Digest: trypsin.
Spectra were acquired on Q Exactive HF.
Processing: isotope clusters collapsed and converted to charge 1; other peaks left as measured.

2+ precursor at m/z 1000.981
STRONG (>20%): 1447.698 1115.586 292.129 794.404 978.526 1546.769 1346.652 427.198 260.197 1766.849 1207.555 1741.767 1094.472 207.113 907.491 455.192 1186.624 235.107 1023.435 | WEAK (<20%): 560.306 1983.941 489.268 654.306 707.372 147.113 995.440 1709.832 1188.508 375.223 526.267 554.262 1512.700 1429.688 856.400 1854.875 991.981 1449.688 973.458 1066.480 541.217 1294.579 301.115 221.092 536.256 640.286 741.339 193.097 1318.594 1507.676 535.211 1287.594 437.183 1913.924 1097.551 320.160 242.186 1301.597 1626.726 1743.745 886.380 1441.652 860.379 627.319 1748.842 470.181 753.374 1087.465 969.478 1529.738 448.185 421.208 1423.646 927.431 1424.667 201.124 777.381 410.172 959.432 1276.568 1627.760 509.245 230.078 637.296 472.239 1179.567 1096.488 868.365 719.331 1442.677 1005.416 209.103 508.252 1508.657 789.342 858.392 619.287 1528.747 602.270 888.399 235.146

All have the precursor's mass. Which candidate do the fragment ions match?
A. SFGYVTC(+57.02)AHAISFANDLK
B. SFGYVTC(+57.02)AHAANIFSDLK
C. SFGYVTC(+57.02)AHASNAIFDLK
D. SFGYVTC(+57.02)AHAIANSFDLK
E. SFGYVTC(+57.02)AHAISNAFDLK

Option: A; peptide: SFGYVTC(+57.02)AHAISFANDLK. How many b and y ions match? 30 for A, 24 for B, 23 for C, 25 for D and 27 for E.

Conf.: 0.99
Fragment assignments: [(147.113, "y1"), (193.097, "internal-GY-CO"), (201.124, "internal-VT"), (207.113, "a2"), (209.103, "internal-AH"), (221.092, "internal-GY"), (230.078, "internal-ND"), (235.107, "b2"), (242.186, "y2-H2O"), (260.197, "y2"), (292.129, "b3"), (301.115, "internal-AND"), (320.160, "internal-GYV"), (375.223, "y3"), (421.208, "internal-GYVT"), (427.198, "a4"), (437.183, "b4-H2O"), (448.185, "internal-FAND"), (455.192, "b4"), (470.181, "internal-TC(+57.02)AH"), (472.239, "y4-NH3"), (489.268, "y4"), (526.267, "a5"), (554.262, "b5"), (560.306, "y5"), (637.296, "b6-H2O"), (707.372, "y6"), (777.381, "y7-NH3"), (794.404, "y7"), (868.365, "b8-H2O"), (886.380, "b8"), (907.491, "y8"), (978.526, "y9"), (991.981, "parent-H2O²⁺"), (995.440, "a9"), (1005.416, "b9-H2O"), (1023.435, "b9"), (1066.480, "a10"), (1094.472, "b10"), (1115.586, "y10"), (1179.567, "a11"), (1186.624, "y11"), (1207.555, "b11"), (1276.568, "b12-H2O"), (1294.579, "b12"), (1346.652, "y12"), (1423.646, "b13-H2O"), (1429.688, "y13-H2O"), (1441.652, "b13"), (1447.698, "y13"), (1512.700, "b14"), (1528.747, "y14-H2O"), (1529.738, "y14-NH3"), (1546.769, "y14"), (1626.726, "b15"), (1709.832, "y15"), (1741.767, "b16"), (1748.842, "y16-H2O"), (1766.849, "y16"), (1913.924, "y17")]